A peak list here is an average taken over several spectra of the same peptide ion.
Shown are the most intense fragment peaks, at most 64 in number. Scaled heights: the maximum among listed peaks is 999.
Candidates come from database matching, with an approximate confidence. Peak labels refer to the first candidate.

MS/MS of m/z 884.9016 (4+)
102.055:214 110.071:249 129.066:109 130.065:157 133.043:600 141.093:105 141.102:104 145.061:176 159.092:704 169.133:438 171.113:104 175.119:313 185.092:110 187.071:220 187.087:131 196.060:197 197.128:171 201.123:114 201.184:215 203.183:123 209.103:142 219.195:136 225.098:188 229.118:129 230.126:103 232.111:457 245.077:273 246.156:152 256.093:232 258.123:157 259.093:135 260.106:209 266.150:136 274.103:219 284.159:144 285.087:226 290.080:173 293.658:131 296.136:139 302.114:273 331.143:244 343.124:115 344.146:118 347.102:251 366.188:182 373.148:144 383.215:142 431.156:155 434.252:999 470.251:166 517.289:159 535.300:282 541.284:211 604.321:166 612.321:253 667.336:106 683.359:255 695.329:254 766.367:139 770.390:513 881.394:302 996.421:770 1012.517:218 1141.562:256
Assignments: 102.055 [imm. E], 110.071 [imm. H], 133.043 [imm. C(cam)], 145.061 [internal SG], 159.092 [imm. W], 169.133 [internal PV-CO], 171.113 [internal VA], 175.119 [y1], 187.071 [internal AD], 197.128 [internal PV], 201.123 [internal LS], 209.103 [internal HA], 225.098 [internal SH], 229.118 [internal EV], 230.126 [internal AW-CO], 232.111 [internal C[+57.0215]V-CO], 245.077 [internal DE], 246.156 [y2], 256.093 [internal SGE-H2O], 258.123 [internal AW], 259.093 [internal EE], 260.106 [internal C[+57.0215]V], 266.150 [internal PVS-H2O], 274.103 [internal SGE], 284.159 [internal PVS], 290.080 [internal EC[+57.0215]], 296.136 [internal ASH], 302.114 [internal WD], 331.143 [internal C[+57.0215]VA], 344.146 [internal DEV], 347.102 [internal C[+57.0215]AD], 366.188 [y3-NH3], 373.148 [internal AWD], 383.215 [y3], 431.156 [internal WDE], 434.252 [b1], 470.251 [y4], 517.289 [b2-H2O], 535.300 [b2], 541.284 [y5], 612.321 [y6], 667.336 [a3], 683.359 [y7], 695.329 [b3], 766.367 [b4], 770.390 [y8], 881.394 [b5], 996.421 [b6], 1012.517 [y10], 1141.562 [y11]
Sequences that fit: {"[+304.2054]-ETC[+57.0215]ADDPVSGEC[+57.0215]VAAWDEVEELSAAASHAR": "near certain"}
Modified residues: an iTRAQ 8-plex tag on the N-terminus, carbamidomethylation on C3 and carbamidomethylation on C12; Formula: C139[13C]7H226N41[15N]O56S2; Calculated monoisotopic mass: 3535.5774 Da; Explained intensity: 86%; Bonds covered: 16 of 29; Protein: Calvin cycle protein CP12-1, chloroplastic (CP12-1, O22914); Location: 66-95; Stretches of unproven order: P7-V19, E21-L22

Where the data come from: The sample is from Arabidopsis thaliana. The experiment used HCD for fragmentation.